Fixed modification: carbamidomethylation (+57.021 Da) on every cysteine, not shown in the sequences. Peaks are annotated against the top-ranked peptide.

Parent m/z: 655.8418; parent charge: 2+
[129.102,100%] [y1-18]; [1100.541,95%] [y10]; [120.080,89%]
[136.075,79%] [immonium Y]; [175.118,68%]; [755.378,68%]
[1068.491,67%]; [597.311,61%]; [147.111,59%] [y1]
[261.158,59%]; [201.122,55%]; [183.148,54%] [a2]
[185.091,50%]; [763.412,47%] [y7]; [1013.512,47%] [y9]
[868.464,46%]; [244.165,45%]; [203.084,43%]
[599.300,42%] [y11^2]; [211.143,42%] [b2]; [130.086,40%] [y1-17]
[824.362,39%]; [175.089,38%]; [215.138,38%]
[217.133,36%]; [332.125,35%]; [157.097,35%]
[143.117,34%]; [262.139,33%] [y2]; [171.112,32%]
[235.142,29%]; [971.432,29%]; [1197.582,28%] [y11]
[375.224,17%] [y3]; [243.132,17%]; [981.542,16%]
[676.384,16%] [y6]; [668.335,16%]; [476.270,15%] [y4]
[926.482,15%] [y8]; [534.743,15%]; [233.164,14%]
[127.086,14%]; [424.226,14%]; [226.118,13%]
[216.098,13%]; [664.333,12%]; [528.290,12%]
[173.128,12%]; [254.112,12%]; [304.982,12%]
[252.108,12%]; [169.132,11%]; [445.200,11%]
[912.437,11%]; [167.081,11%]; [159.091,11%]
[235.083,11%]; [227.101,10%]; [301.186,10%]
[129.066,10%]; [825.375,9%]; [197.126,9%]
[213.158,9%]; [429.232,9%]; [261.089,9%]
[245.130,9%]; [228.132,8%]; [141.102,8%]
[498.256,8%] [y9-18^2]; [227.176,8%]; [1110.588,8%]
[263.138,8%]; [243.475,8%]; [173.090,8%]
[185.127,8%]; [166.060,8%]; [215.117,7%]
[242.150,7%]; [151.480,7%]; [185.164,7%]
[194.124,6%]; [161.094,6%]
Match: LPSSYSSLTLDK, 99%
Formula: C58H95N13O21
Calculated mass: 1309.6765 Da
Mass error: -5.7 ppm
Explained intensity: 34%
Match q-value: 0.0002
Measured neutral mass: 1309.669 Da
Order not fixed by the main ion series: S7-L8

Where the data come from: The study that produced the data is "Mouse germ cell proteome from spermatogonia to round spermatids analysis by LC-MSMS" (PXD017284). The specimen is from Mus musculus. The sample: material: male germ cells; fraction: fraction 3. Digest: trypsin. Spectra were recorded on Q Exactive HF using HCD fragmentation.